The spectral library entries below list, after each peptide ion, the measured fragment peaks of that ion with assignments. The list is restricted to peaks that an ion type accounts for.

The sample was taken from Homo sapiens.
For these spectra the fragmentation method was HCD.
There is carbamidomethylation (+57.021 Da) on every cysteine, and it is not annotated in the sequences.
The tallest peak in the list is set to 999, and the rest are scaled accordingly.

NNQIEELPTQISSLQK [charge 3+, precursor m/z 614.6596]
129.102 [596] [y1-18]
130.086 [272] [y1-17]
147.113 [402] [y1]
181.096 [140] [int(PT-18)]
199.107 [221] [int(PT)]
212.065 [116] [b2-17]
215.138 [335] [int(IE-28)]
229.092 [338] [b2]
243.132 [109] [int(IE)]
258.143 [129] [y2-17]
259.091 [253] [int(EE)]
309.153 [282] [int(PTQ-18)]
327.165 [122] [int(PTQ)]
340.124 [282] [b3-17]
357.151 [560] [b3]
372.173 [325] [int(IEE)]
470.233 [281] [b4]
475.285 [287] [y4]
492.279 [477] [y9-18^2]
501.283 [999] [y9^2]
562.317 [964] [y5]
582.245 [112] [b5-17]
675.401 [759] [y6]
711.290 [127] [b6-17]
728.314 [470] [b6]
786.431 [231] [y7-17]
803.460 [566] [y7]
824.378 [261] [b7-17]
904.507 [492] [y8]
983.551 [683] [y9-18]
1001.562 [625] [y9]
Confidence in the match: very high, 99%

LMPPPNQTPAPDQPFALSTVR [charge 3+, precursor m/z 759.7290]
120.081 [30] [Imm-F]
175.119 [104] [y1]
185.092 [35] [int(PD-28)]
212.104 [22] [int(PN)]
213.087 [235] [int(PD)]
217.135 [289] [a2]
230.113 [173] [int(QT)]
245.129 [162] [b2]
257.160 [21] [y2-17]
270.146 [27] [int(TPA)]
309.156 [41] [int(PPN)]
316.165 [98] [int(PFA)]
341.145 [500] [int(PDQ)]
375.233 [36] [y3]
406.210 [78] [int(PPPN)]
445.760 [121] [y8^2]
462.268 [255] [y4]
500.783 [135] [y9-18^2]
534.268 [147] [int(PPPNQ)]
575.352 [232] [y5]
607.317 [50] [y11-17^2]
615.828 [80] [y11^2]
635.314 [149] [int(PPPNQT)]
646.389 [372] [y6]
750.406 [30] [y14^2]
778.383 [38] [b7]
793.456 [258] [y7]
890.509 [999] [y8]
1001.541 [124] [y9-17]
1018.566 [88] [y9]
1030.503 [34] [b10-17]
1047.526 [43] [b10]
Confidence in the match: very high, 99%

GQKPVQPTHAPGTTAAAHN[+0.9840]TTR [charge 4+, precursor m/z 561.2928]
110.072 [365] [Imm-H]
169.061 [93] [b2-17]
169.135 [332] [int(PV-28)]
186.089 [306] [b2]
197.130 [109] [int(PV)]
209.106 [189] [int(HA)]
228.135 [57] [int(VQ)]
256.131 [67] [int(PGT)]
297.159 [51] [b3-17]
315.154 [380] [y5^2]
325.190 [378] [int(PVQ)]
377.218 [252] [y3]
400.201 [65] [y12^3]
407.210 [171] [int(PTHA)]
421.715 [87] [y8^2]
469.570 [88] [y14^3]
492.244 [305] [y4]
515.023 [86] [y20^4]
515.277 [84] [y20^4+i]
515.526 [104] [y20^4+2i]
522.779 [76] [b10^2]
535.603 [85] [y16^3]
551.270 [102] [y11^2]
590.797 [210] [y12-18^2]
599.798 [999] [y12^2]
629.308 [576] [y5]
635.323 [234] [y13^2]
638.368 [88] [b6]
643.662 [578] [y19^3]
686.369 [90] [y20^3]
691.873 [86] [b14-18^2]
700.344 [311] [y6]
703.853 [115] [y14^2]
771.378 [285] [y7]
802.891 [370] [y16^2]
842.422 [316] [y8]
866.937 [69] [y17^2]
943.466 [125] [y9]
1198.591 [531] [y12]
Confidence in the match: very high, 99%